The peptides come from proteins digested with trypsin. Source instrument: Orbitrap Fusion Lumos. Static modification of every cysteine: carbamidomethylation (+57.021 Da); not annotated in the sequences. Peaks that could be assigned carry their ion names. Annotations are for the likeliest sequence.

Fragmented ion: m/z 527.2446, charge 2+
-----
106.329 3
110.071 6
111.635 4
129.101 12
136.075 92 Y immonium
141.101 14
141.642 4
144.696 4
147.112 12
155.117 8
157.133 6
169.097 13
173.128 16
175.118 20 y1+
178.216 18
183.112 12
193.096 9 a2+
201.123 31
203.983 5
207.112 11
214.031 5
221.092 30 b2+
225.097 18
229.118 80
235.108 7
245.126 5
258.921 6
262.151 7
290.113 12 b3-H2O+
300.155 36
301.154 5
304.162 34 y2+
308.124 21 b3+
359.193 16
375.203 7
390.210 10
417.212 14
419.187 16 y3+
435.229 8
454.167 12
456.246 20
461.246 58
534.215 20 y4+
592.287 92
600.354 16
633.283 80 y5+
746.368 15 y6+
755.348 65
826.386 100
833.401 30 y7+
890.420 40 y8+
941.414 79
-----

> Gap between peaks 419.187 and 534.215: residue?
Observed difference: 115.028. Matching residue: aspartate (D). Residue mass: 115.027.

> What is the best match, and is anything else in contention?
YGSIVDDER [0.99]
Probably co-isolated: IDAYMAQSR (2+, m/z 527.75): b2+ (229.118), y2+ (262.151), b3+ (300.155), y3+ (390.210), y4+ (461.246), y5+ (592.287), y6+ (755.348), y7+ (826.386), y8+ (941.414)